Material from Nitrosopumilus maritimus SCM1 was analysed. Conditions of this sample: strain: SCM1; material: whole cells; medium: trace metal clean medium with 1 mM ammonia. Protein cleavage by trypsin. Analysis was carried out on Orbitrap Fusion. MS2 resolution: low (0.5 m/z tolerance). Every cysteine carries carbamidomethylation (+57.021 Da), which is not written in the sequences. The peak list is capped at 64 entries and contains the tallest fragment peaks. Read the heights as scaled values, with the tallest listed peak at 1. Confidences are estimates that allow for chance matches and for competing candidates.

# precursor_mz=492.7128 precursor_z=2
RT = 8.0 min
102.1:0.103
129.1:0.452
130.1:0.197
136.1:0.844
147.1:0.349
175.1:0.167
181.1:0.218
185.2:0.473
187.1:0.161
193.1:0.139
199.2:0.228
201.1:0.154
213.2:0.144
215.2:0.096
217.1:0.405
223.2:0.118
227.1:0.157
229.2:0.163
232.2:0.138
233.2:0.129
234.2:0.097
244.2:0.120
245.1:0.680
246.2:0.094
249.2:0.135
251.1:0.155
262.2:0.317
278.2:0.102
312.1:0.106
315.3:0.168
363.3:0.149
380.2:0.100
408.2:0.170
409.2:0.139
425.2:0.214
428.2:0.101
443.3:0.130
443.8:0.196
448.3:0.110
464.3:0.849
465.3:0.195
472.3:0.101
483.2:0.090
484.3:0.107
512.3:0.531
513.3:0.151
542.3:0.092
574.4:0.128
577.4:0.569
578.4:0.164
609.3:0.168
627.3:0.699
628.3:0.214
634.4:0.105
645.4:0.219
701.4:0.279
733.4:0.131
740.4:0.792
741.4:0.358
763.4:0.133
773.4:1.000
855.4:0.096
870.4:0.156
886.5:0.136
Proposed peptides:
1. EDLDSYDK [0.99]
Modified residues: none | Molecular formula: C41H61N9O19 | Theoretical neutral mass: 983.4084 Da | Precursor mass error: +2.7 ppm | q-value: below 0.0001 | Protein match: Uncharacterized protein (Nmar_0630, A9A397) | Protein's organism: Nitrosopumilus maritimus | Precursor neutral mass: 983.411 Da | Order not shown by the fragments: none
Peaks accounted for:
102.1:0.103 "a1"
129.1:0.452 "y1-H2O"
130.1:0.197 "?"
136.1:0.844 "imm Y"
147.1:0.349 "y1"
175.1:0.167 "?"
181.1:0.218 "?"
185.2:0.473 "?"
187.1:0.161 "?"
193.1:0.139 "?"
199.2:0.228 "?"
201.1:0.154 "?"
213.2:0.144 "?"
215.2:0.096 "?"
217.1:0.405 "a2"
223.2:0.118 "?"
227.1:0.157 "b2-H2O"
229.2:0.163 "?"
232.2:0.138 "?"
233.2:0.129 "?"
234.2:0.097 "?"
244.2:0.120 "y2-H2O"
245.1:0.680 "b2"
246.2:0.094 "?"
249.2:0.135 "?"
251.1:0.155 "?"
262.2:0.317 "y2"
278.2:0.102 "?"
312.1:0.106 "?"
315.3:0.168 "?"
363.3:0.149 "?"
380.2:0.100 "?"
408.2:0.170 "y3-NH3"
409.2:0.139 "?"
425.2:0.214 "y3"
428.2:0.101 "y7^2+"
443.3:0.130 "?"
443.8:0.196 "?"
448.3:0.110 "?"
464.3:0.849 "?"
465.3:0.195 "?"
472.3:0.101 "?"
483.2:0.090 "?"
484.3:0.107 "?"
512.3:0.531 "y4"
513.3:0.151 "y4 isotope"
542.3:0.092 "b5-H2O"
574.4:0.128 "?"
577.4:0.569 "?"
578.4:0.164 "?"
609.3:0.168 "y5-H2O"
627.3:0.699 "y5"
628.3:0.214 "y5 isotope"
634.4:0.105 "?"
645.4:0.219 "?"
701.4:0.279 "?"
733.4:0.131 "?"
740.4:0.792 "y6"
741.4:0.358 "y6 isotope"
763.4:0.133 "?"
773.4:1.000 "?"
855.4:0.096 "y7"
870.4:0.156 "?"
886.5:0.136 "?"